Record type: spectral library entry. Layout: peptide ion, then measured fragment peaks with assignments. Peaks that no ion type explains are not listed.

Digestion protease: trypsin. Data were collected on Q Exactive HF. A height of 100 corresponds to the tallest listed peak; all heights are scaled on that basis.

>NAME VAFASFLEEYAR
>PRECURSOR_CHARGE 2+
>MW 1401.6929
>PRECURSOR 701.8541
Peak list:
[120.081, 100] immonium F | [143.118, 24] a2 | [171.112, 31] b2 | [175.118, 9] y1 | [191.119, 16] int(AF-CO) |
[207.113, 9] int(SF-CO) | [219.113, 14] int(AF) | [235.105, 6] int(SF) | [318.182, 9] b3 | [409.219, 11] y3 |
[538.257, 10] y4 | [667.302, 16] y5 | [780.381, 19] y6 | [927.456, 15] y7 | [1014.486, 34] y8 |
[1085.533, 17] y9 | [1232.584, 9] y10
Chance of being right: 99%

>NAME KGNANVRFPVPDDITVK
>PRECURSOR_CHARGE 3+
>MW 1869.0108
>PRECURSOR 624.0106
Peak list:
[120.081, 55] immonium F | [129.102, 100] y1-H2O | [130.087, 45] y1-NH3 | [147.113, 51] y1 | [169.097, 15] b2-NH3 |
[186.124, 6] b2 | [243.109, 8] int(GNA) | [246.181, 28] y2 | [283.139, 24] b3-NH3 | [328.114, 60] int(PDD) |
[347.228, 18] y3 | [354.178, 8] b4-NH3 | [427.182, 7] int(VPDD) | [441.194, 14] int(PDDI) | [524.236, 18] int(PVPDD) |
[575.338, 9] y5 | [584.311, 8] b6 | [769.394, 7] y7-H2O | [787.426, 14] y7 | [871.471, 9] y16 2+ |
[1083.596, 12] b10
Chance of being right: 99%

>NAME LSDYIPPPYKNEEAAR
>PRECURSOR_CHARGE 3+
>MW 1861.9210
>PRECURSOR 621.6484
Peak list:
[136.076, 100] immonium Y | [167.118, 10] int(PP-CO) | [173.128, 33] a2 | [175.119, 22] y1 | [183.113, 9] b2-H2O |
[195.113, 10] int(PP) | [201.123, 21] b2 | [203.066, 8] int(SD) | [233.128, 17] int(PY-CO) | [249.160, 11] int(YI-CO) |
[251.102, 37] int(DY-CO) | [261.125, 13] int(PY) | [277.157, 7] int(YI) | [279.098, 17] int(DY) | [279.134, 6] y5-H2O 2+ |
[298.139, 26] b3-H2O | [316.150, 43] b3 | [317.193, 8] y3 | [348.121, 6] int(SDY-H2O) | [366.130, 33] int(SDY) |
[446.236, 9] y4 | [451.218, 28] a4 | [479.212, 8] b4 | [486.269, 6] int(PPYK) | [539.270, 31] y9 2+ |
[575.279, 8] y5 | [587.796, 77] y10 2+ | [636.326, 24] y11 2+ | [689.324, 30] y6 | [817.413, 18] y7 |
[980.487, 17] y8 | [1077.534, 64] y9 | [1174.581, 26] y10 | [1271.633, 33] y11
Chance of being right: 99%

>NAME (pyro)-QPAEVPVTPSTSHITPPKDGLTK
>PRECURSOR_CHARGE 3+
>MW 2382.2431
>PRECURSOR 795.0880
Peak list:
[129.102, 50] y1-H2O | [130.086, 16] y1-NH3 | [147.113, 21] y1 | [181.097, 20] a2 | [201.122, 21] y4-NH3 2+ |
[209.092, 27] b2 | [248.159, 15] y2 | [252.133, 64] a3 | [280.132, 18] b3 | [298.140, 13] int(PAE) |
[298.176, 34] int(PVT) | [300.155, 27] int(AEV) | [381.179, 44] a4 | [409.171, 100] b4 | [418.265, 29] y4 |
[510.231, 20] int(PSTSH) | [608.339, 16] int(PPKDGL) | [758.444, 18] y7 | [840.443, 18] y16 2+ | [855.498, 79] y8 |
[938.515, 19] y18 2+ | [956.537, 45] y9 | [1206.661, 12] y11
Chance of being right: 99%